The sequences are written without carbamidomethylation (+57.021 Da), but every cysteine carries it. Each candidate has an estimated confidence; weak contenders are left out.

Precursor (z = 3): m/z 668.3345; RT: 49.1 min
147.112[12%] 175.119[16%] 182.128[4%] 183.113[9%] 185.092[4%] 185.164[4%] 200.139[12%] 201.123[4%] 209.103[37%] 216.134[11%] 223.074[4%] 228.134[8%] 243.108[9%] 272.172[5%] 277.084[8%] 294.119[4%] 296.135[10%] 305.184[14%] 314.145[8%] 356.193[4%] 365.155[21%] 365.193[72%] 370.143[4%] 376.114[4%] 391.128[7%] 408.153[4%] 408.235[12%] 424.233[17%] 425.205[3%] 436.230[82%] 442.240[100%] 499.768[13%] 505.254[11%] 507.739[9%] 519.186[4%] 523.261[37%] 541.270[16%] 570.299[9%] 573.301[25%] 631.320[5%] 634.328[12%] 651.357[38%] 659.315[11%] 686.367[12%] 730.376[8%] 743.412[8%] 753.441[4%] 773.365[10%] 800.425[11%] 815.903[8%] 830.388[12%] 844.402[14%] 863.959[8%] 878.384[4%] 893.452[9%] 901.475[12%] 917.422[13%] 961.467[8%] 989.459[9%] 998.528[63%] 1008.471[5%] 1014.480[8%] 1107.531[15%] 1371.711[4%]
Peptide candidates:
1) M(ox)ENQLSASKPTGGLPETAR | 99%
Modifications: oxidation on M1; Monoisotopic mass: 2001.9790 Da; Precursor error: +1.4 ppm; Bond coverage: 11 of 18; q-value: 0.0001; Species: Mus musculus; Residues the ladder does not order: M1-E2, S6-K9, P15-A18
Annotation: 175.119 y1 | 573.301 y5 | 743.412 y7 | 800.425 y8 | 901.475 y9 | 998.528 y10 | 499.768 y10(2+) | 1371.711 y14 | 686.367 y14(2+) | 863.959 y17(2+) | 277.084 b2 | 391.128 b3 | 519.186 b4 | 659.315 b13(2+) | 442.240 y9-H2O(2+) | 634.328 y13-NH3(2+) | 228.134 int GGL | 356.193 int NQL

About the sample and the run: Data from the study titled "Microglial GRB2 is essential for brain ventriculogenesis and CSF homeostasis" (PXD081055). The material is from Mus musculus. The sample: material: whole brain; genotype: wild type (Grb2 fl/fl control). Protein digestion was performed with trypsin. Acquisition details: instrument Q Exactive Plus, fragmentation HCD.